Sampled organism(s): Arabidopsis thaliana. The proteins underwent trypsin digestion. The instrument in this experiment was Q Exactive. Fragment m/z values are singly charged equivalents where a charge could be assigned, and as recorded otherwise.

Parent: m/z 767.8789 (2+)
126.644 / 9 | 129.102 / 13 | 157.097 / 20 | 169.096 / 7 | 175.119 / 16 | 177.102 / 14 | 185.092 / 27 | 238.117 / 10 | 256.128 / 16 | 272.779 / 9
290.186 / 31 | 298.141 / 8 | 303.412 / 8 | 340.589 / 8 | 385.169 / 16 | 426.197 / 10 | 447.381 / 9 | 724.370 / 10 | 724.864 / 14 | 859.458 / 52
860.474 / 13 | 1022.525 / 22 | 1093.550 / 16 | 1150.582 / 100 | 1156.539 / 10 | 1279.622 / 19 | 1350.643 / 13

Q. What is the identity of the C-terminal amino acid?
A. Residue: arginine (R).

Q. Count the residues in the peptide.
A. 15 residues in total.

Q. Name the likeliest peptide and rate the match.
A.
1. SPAEGAYSEGLLNAR: 99%

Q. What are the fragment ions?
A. 1150.582 is y11, 859.458 is y8, 185.092 is b2, 1022.525 is y9, 157.097 is a2, 1279.622 is y12, 256.128 is b3, 385.169 is b4, 175.119 is y1, 1093.550 is y10, 1350.643 is y13, 724.370 is y14++, 426.197 is internal-PAEGA, 238.117 is b3-H2O, 298.141 is internal-PAE, 169.096 is internal-PA

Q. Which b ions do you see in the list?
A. b2, b3 and b4.

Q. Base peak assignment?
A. m/z 1150.582, ion y11, the last 11 residues (GAYSEGLLNAR), charge 1+.

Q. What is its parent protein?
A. (thale cress) hypothetical protein (AN1_LOCUS6189, A0A654EN28), residues 121 to 135 (shared; other genes: 1).

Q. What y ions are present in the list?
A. y1, y8, y9, y10, y11, y12, y13 and y14.